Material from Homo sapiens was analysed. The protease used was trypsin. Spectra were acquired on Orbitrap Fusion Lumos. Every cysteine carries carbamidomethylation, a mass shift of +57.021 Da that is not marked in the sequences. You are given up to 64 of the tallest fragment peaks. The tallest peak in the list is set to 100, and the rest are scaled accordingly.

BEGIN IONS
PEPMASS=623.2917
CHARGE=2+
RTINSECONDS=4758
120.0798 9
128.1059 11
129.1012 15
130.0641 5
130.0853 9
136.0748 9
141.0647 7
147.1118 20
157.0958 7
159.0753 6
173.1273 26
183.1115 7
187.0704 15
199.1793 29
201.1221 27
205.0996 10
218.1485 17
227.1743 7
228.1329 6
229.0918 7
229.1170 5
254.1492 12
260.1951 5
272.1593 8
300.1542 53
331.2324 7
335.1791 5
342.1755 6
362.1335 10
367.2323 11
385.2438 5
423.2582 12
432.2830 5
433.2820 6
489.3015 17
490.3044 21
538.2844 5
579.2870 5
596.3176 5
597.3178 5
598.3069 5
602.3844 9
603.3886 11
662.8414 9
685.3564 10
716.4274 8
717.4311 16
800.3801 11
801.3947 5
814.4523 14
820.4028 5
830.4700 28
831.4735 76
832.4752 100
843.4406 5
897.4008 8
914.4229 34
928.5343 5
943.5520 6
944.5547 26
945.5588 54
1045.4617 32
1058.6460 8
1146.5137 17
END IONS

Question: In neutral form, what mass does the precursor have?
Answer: Subtract 1.00728 from the m/z and multiply the result by 2: 1244.569 Da.

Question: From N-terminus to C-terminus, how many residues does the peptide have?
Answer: The peptide is 10 residues long.

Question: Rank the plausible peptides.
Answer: VTMNDFDYLK (99%)

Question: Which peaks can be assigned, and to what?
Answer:
120.0798 immonium F
129.1012 y1-H2O
130.0853 y1-NH3
136.0748 immonium Y
147.1118 y1
173.1273 a2
183.1115 b2-H2O
201.1221 b2
260.1951 y2
423.2582 y3
538.2844 y4
685.3564 y5
800.3801 y6
897.4008 y7-NH3
914.4229 y7
1045.4617 y8
1146.5137 y9
Likely interfering peptide: ADLINNLGTIAK/2 at m/z 621.85, with b2 187.0704, y2 218.1485, b3 300.1542, y3 331.2324, y4 432.2830, y5 489.3015, y6 602.3844, y7 716.4274, y8 830.4700, y9 943.5520